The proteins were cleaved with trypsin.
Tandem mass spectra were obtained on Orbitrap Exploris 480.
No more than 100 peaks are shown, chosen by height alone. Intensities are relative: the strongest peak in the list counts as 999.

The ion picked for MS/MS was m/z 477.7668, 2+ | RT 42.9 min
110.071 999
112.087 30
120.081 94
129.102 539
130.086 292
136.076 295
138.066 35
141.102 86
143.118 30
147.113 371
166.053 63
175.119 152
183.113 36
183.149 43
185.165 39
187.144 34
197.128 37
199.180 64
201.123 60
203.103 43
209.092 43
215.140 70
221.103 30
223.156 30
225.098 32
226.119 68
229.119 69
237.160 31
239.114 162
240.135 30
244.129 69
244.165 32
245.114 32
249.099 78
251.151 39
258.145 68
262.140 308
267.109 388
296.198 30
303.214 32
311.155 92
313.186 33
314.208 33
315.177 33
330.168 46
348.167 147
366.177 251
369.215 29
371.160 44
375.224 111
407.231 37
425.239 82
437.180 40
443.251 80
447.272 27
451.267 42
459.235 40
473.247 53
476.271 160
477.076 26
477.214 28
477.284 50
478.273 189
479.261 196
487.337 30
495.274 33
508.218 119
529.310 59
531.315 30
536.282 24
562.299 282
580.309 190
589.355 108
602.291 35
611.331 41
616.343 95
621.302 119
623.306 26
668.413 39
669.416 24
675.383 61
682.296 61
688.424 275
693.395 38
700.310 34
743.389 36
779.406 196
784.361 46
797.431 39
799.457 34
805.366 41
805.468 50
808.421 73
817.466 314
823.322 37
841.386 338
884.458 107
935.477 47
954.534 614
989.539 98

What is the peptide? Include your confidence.
HEVITLDK (99%)

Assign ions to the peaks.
{"110.07": "immonium H", "129.10": "y1-H2O", "130.09": "y1-NH3", "147.11": "y1", "187.14": "int. IT-CO", "197.13": "int. IT-H2O", "201.12": "int. EV-CO", "215.14": "int. IT", "229.12": "int. EV", "239.11": "a2", "240.14": "b4^2", "244.13": "y2-H2O", "245.11": "y2-NH3", "249.10": "b2-H2O", "262.14": "y2", "267.11": "b2", "296.20": "int. VIT-H2O", "314.21": "int. VIT", "330.17": "int. TLD", "348.17": "b3-H2O", "366.18": "b3", "375.22": "y3", "443.25": "int. EVIT", "562.30": "b5-H2O", "580.31": "b5", "589.36": "y5", "675.38": "b6-H2O", "688.42": "y6", "693.40": "b6", "799.46": "y7-H2O", "808.42": "b7", "817.47": "y7"}

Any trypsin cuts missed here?
Missed cleavages: none.

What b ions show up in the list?
b2, b3, b4, b5, b6 and b7.

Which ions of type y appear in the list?
y1, y2, y3, y5, y6 and y7.

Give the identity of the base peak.
m/z 110.071 is identified as immonium H, representing the immonium ion of histidine.